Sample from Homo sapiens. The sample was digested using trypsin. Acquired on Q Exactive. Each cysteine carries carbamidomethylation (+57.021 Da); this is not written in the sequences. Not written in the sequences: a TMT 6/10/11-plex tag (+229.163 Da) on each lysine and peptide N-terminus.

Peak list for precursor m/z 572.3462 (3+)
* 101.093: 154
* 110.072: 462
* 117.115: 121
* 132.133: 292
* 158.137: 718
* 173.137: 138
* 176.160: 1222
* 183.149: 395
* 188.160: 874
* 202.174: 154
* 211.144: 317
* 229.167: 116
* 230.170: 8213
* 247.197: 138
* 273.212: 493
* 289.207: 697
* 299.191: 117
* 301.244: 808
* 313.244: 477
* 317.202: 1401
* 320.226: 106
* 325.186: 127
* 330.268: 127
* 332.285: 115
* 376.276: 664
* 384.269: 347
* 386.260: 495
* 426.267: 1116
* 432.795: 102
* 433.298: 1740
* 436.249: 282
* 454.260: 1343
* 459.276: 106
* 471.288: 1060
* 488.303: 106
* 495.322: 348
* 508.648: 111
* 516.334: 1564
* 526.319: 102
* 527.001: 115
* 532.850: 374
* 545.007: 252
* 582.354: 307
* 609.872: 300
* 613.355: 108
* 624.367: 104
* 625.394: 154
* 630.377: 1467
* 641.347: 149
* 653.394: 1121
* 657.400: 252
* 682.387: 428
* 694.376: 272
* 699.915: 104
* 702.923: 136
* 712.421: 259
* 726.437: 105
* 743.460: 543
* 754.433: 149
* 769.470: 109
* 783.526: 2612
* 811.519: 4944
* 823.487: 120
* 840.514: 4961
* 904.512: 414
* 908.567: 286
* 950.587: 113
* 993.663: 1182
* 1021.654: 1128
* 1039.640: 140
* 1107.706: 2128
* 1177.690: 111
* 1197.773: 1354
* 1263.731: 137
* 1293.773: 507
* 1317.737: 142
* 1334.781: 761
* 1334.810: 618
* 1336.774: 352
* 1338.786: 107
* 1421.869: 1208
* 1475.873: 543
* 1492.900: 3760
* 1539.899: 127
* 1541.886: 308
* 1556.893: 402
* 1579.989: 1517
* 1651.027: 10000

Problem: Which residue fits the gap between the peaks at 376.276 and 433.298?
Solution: The distance between the peaks is 57.022, which fits the residue mass of glycine (G), 57.021.

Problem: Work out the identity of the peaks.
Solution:
230.170: cleaved tag
840.514: y6-CH4SO
811.519: b3
783.526: a3
433.298: y2
516.334: y3-CH4SO
630.377: y4-CH4SO
317.202: b1
1197.773: y7-CH4SO
454.260: b2
993.663: a5
1021.654: b5
426.267: a2
289.207: a1
376.276: y1
743.460: y5-CH4SO
110.072: imm(H)
904.512: y6
908.567: b4
436.249: b2-H2O
694.376: y4
325.186: int. PLN
699.915: y8²⁺

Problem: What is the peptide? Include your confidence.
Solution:
1) SHKPLNM(ox)GK | 0.99

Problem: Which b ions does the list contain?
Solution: b1, b2, b3, b4 and b5.

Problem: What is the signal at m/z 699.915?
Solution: The signal at m/z 699.915 corresponds to y8²⁺, namely the last 8 residues (HKPLNMGK), charge 2+.

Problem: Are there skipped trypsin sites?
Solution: Missed cleavages: none.

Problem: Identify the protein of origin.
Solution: Complement C4-A (C4A, P0C0L4), residues 615 to 623; number of other genes with the same peptide: 1.